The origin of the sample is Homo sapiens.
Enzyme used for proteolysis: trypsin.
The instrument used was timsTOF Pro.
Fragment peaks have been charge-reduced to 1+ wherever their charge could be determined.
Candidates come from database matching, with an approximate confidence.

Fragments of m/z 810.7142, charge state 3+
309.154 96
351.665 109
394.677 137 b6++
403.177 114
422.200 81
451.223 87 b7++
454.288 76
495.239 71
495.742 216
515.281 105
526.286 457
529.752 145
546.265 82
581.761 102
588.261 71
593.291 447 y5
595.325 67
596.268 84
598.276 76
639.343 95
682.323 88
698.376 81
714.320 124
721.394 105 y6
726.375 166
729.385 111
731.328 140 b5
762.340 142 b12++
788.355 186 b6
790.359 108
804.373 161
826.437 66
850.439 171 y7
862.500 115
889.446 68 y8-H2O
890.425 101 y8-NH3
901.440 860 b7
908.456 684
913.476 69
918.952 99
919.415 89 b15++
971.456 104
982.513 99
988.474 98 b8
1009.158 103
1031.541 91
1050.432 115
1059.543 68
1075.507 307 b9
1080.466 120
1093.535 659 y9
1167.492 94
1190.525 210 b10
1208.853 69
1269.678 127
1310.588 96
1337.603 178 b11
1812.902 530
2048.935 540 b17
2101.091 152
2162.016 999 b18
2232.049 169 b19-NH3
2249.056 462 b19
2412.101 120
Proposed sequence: HYLMWGLSSDFWGEKPNLSY
How sure: 99%
Lower-ranked matches: nothing close
Mods: none | Formula: C115H156N26O31S | Cleavages seen: 14 of 19 | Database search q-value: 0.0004 | Specificity: one end was not made by the enzyme